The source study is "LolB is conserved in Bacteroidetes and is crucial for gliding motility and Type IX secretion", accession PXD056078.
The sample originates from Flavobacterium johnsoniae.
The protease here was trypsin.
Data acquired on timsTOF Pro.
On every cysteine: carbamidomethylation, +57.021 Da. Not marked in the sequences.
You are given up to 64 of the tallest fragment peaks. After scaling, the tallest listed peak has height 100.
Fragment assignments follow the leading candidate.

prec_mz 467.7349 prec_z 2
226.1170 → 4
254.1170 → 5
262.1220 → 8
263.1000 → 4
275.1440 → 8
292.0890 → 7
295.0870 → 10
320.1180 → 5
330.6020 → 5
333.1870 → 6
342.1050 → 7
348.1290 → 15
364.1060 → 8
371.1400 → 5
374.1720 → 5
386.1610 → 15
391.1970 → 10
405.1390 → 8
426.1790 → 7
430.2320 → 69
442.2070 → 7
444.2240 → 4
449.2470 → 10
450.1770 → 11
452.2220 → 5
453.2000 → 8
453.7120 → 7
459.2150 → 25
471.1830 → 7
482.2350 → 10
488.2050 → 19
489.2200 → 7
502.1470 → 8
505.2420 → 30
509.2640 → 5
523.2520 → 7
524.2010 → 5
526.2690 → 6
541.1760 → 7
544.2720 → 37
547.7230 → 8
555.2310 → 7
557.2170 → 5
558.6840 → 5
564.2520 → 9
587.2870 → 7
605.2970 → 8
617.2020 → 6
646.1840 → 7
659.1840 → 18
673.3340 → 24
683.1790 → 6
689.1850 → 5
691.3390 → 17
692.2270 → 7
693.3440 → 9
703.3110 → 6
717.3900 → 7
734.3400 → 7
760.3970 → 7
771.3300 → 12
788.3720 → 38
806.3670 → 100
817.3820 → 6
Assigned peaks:
| m/z | ion |
|---|---|
| 430.2320 | y4 |
| 544.2720 | y5 |
| 691.3390 | y6 |
| 806.3670 | y7 |
| 391.1970 | b3 |
| 505.2420 | b4 |
| 673.3340 | b6 |
| 788.3720 | b7 |
| 526.2690 | y5-H2O |
| 226.1170 | b2-H2O |
| 374.1720 | b3-NH3 |
| 488.2050 | b4-NH3 |
| 771.3300 | b7-NH3 |
| 459.2150 | parent-NH3++ |
Sequence: KDFNPADK, probability 99%
PTMs: none
Calculated monoisotopic mass: 933.4556 Da
Intensity explained: 52%
Species: Flavobacterium johnsoniae
Precursor neutral mass: 933.455 Da